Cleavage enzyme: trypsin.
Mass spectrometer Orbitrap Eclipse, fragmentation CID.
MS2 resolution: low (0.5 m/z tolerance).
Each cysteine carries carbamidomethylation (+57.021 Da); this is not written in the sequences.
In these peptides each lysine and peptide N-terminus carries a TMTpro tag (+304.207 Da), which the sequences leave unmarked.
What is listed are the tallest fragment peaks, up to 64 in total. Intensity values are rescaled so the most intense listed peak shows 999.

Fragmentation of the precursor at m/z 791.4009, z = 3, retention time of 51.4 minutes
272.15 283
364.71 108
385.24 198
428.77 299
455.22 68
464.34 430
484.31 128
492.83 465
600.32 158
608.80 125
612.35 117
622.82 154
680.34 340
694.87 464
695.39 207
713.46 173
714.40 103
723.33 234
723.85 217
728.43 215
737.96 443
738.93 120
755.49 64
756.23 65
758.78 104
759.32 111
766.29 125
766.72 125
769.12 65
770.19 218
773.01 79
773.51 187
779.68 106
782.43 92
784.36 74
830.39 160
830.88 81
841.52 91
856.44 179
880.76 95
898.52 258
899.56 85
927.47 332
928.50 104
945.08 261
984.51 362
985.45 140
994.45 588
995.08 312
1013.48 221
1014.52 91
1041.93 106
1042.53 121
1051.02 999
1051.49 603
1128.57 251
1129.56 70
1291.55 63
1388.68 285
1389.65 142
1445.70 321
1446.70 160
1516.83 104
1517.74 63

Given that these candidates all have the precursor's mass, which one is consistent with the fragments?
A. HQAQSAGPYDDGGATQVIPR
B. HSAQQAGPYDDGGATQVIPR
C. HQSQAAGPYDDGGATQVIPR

Pick B, HSAQQAGPYDDGGATQVIPR. b and y ion matches: 33 for A, 35 for B and 32 for C.

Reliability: confident, 99%
Fragment assignments:
1051.02 → b18²⁺
994.45 → b17²⁺
492.83 → b7²⁺
694.87 → y13²⁺
737.96 → b11²⁺
464.34 → b6²⁺
984.51 → b7
680.34 → b10²⁺
927.47 → b6
1445.70 → y14
428.77 → b5²⁺
1388.68 → y13
272.15 → y2
945.08 → b16²⁺
898.52 → y9
1128.57 → y11
723.33 → y14²⁺
1013.48 → y10
728.43 → b4
385.24 → y3
856.44 → b5
713.46 → y6
830.39 → b14²⁺
1446.70 → y14 M+1
600.32 → b3
622.82 → b9²⁺
1389.65 → y13 M+1
985.45 → b7 M+1
484.31 → y4
766.29 → b12²⁺
612.35 → y5
759.32 → y15²⁺
364.71 → b4²⁺
928.50 → b6 M+1
1516.83 → y15
714.40 → y6 M+1
880.76 → b15²⁺
1014.52 → y10 M+1
841.52 → y8
899.56 → y9 M+1
784.36 → y7
1129.56 → y11 M+1
455.22 → b6-H2O²⁺
1291.55 → y12
1517.74 → y15 M+1